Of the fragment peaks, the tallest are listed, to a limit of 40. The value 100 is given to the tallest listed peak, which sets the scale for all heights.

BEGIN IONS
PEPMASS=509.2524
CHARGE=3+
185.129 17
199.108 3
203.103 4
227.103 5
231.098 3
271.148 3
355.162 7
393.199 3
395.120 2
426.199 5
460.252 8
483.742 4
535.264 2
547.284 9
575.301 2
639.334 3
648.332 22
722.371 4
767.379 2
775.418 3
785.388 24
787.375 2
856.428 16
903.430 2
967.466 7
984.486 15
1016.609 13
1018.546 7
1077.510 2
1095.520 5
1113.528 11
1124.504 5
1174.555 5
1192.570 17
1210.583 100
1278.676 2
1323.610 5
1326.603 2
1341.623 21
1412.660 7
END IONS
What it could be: {"LAMPEQAHTSPTSR": "firm"}
Error: -0.1 ppm; Explained intensity: 83%; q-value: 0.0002; Protein match: Serine/threonine protein kinase KIN1 (KIN1, P13185); Protein's organism: Saccharomyces cerevisiae; Neutral mass: 1524.735 Da; Residues the ladder does not order: P11-R14
Peaks accounted for: y4 (460.25) | y5 (547.28) | y6 (648.33) | y7 (785.39) | y7++ (393.20) | y8 (856.43) | y9 (984.49) | y10 (1113.53) | y11 (1210.58) | y12 (1341.62) | y13 (1412.66) | b2 (185.13) | y7-H2O (767.38) | y9-NH3 (967.47) | y9-H2O++ (483.74) | y10-H2O (1095.52) | y11-H2O (1192.57) | y12-H2O (1323.61) | int(PT) (199.11) | int(PE) (227.10) | int(PEQ) (355.16) | int(PEQA) (426.20)

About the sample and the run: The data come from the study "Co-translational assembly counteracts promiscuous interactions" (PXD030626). The biological source of the sample is Saccharomyces cerevisiae. Experimental condition: material: affinity pull-down eluate. Proteolysis: trypsin. Acquisition instrument: Orbitrap Fusion Lumos. Fragment m/z values are singly charged equivalents where a charge could be assigned, and as recorded otherwise.